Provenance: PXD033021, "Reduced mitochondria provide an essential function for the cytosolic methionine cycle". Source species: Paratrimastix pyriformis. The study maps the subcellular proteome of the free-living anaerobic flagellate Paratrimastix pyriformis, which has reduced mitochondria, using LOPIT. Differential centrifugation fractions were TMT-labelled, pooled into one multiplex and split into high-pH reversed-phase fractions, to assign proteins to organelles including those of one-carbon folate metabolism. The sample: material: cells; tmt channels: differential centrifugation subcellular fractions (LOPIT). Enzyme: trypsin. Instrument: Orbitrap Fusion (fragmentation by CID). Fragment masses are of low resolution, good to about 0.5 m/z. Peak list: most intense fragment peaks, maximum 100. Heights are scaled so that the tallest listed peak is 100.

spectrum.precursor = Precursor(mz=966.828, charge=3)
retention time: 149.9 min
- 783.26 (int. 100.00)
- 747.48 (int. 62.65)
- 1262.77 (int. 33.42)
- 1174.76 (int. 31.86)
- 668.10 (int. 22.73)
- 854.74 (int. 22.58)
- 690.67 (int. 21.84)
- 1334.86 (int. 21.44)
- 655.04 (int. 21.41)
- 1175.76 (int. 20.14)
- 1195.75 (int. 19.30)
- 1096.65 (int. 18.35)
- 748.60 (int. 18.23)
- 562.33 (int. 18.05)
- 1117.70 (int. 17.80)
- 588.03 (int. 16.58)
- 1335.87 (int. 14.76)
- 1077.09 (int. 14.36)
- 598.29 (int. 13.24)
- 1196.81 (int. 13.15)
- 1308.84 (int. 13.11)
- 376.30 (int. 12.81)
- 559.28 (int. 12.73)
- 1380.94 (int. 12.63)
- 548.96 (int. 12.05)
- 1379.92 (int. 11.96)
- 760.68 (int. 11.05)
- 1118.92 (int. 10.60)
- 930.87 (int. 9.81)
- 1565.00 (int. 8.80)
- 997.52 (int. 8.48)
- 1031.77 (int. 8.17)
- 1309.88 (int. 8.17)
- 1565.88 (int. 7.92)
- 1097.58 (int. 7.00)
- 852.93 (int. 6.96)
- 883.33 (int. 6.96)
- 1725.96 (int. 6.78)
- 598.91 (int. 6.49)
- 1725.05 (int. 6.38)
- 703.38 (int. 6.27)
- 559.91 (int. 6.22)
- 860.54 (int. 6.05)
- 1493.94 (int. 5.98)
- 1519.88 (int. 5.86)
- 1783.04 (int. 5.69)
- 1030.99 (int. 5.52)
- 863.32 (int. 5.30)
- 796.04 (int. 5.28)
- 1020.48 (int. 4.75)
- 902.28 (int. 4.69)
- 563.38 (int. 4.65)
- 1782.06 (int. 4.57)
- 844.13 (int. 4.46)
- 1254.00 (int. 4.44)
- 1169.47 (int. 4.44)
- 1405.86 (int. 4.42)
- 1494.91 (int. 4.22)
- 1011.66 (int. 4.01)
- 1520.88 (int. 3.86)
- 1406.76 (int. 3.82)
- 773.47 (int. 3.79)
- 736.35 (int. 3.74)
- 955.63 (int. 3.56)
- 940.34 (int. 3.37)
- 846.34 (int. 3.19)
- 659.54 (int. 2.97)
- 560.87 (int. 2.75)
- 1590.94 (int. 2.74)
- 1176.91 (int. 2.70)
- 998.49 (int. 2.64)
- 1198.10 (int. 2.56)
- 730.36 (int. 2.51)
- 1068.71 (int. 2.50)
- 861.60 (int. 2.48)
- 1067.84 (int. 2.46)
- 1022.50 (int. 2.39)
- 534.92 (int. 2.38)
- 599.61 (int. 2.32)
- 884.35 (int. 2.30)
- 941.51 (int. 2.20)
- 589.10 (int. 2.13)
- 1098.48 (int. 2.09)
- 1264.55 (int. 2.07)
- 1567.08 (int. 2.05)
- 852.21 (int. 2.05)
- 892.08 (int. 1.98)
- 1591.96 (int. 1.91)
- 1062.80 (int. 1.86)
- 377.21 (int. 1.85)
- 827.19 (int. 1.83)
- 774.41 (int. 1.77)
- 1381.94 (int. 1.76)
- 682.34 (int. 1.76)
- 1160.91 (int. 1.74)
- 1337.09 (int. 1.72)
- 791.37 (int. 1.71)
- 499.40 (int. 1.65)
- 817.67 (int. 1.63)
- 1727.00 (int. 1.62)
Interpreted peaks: y1 +K(tmt) 376.30 | y2 +W 562.33 | y5 +IGQ 860.54 | y7 +PC(cam) 1117.70 | y8 +G 1174.76 | y8 2+ 588.03 | y9 +C(cam) 1334.86 | y9 2+ 668.10 | y10 +A 1405.86 | y11 +N 1519.88 | y11 2+ 760.68 | y12 +A 1590.94 | y12 2+ 796.04 | y14 2+ +VL 902.28 | b4 736.35 | b7 +FGG 997.52 | b8 +V 1096.65 | b8 2+ 548.96 | b9 +V 1195.75 | b10 +L 1308.84 | b10 2+ 655.04 | b11 +A 1379.92 | b12 +N 1493.94 | b13 +A 1565.00 | b13 2+ 783.26 | b14 +C(cam) 1725.05 | b15 +G 1782.06 | a8 1068.71 | b11 2+ or y3 690.67 | y4 or b12 2+ 747.48 | y1 13C 377.21 | y2 13C 563.38 | y5 13C 861.60 | b7 13C 998.49 | b8 13C 1097.58 | y8 13C 1175.76 | b9 13C 1196.81 | b10 13C 1309.88 | y9 13C 1335.87 | b11 13C 1380.94 | y10 13C 1406.76 | b12 13C 1494.91 | y11 13C 1520.88 | b13 13C 1565.88 | y12 13C 1591.96 | b14 13C 1725.96 | b15 13C 1783.04
Candidates:
- (tmt)-EFTEFGGVVLANAC(cam)GPC(cam)IGQWK(tmt): high
Formula: C125[13C]8H202N30[15N]2O36S2; Bond coverage: 13 of 21; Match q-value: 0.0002; Measured neutral mass: 2897.462 Da